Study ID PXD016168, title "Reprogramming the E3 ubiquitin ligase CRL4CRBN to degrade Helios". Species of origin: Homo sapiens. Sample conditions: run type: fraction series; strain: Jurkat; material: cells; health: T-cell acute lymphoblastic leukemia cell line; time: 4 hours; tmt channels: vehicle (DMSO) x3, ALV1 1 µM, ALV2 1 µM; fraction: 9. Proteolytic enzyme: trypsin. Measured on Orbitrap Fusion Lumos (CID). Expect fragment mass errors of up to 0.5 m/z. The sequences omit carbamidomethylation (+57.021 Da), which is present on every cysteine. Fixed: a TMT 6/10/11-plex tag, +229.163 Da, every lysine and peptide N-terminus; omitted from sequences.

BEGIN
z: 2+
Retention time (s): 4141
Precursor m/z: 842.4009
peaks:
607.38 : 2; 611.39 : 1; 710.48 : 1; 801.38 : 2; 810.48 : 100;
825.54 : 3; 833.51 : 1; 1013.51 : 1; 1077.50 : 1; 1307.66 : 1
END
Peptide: FTEYSM[+15.9949]TSSVMR (35%) / FTEYSMTSSVM[+15.9949]R (25%)
Same sequence; the site is what is uncertain.
Measured neutral mass: 1682.787 Da
Fragment ions (first sequence):
607.38	b3+
810.48	y7-NH3+